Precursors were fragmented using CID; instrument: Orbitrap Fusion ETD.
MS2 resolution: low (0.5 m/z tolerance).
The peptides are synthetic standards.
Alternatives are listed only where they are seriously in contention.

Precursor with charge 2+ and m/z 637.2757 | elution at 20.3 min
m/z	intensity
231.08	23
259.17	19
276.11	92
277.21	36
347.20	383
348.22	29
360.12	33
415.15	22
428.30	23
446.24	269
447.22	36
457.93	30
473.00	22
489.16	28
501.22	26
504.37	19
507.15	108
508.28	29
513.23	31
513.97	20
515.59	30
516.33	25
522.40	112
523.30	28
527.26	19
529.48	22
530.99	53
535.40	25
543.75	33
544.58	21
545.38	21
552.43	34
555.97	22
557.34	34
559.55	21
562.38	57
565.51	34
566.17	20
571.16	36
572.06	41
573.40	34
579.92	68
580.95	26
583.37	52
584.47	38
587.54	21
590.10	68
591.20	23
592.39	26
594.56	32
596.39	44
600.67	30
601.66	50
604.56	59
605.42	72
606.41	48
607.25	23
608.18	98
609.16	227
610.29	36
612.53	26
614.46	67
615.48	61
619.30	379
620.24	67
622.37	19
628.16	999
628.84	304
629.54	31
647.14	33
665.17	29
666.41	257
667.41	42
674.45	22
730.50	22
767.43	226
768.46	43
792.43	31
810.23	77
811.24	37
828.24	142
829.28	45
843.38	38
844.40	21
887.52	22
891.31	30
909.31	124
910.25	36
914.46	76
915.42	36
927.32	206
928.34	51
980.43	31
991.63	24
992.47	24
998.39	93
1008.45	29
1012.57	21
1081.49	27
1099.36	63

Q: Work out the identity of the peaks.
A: 276.11 is y2 +TR | 347.20 is y3 +A | 446.24 is y4 +V | 609.16 is y5 +Y | 666.41 is y6 +G | 767.43 is y7 +T | 914.46 is y8 +M(+15.99) | 522.40 is y9^2+ +E | 231.08 is b2 +DD | 360.12 is b3 +E | 507.15 is b4 +M(+15.99) | 608.18 is b5 +T | 665.17 is b6 +G | 828.24 is b7 +Y | 927.32 is b8 +V | 998.39 is b9 +A | 1099.36 is b10 +T | 259.17 is y2-17 | 428.30 is y4-18 | 489.16 is b4-18 | 810.23 is b7-18 | 909.31 is b8-18 | 980.43 is b9-18 | 1081.49 is b10-18 | 628.16 is precursor-18^2+ | 447.22 is y4 isotope | 508.28 is b4 isotope | 610.29 is y5 isotope | 667.41 is y6 isotope | 768.46 is y7 isotope | 811.24 is b7-18 isotope | 829.28 is b7 isotope | 910.25 is b8-18 isotope | 915.42 is y8 isotope | 928.34 is b8 isotope

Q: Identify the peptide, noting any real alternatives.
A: DDEM(+15.99)TGYVATR
Confidence in the match: near certain, 99%

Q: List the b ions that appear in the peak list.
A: b2, b3, b4, b5, b6, b7, b8, b9 and b10.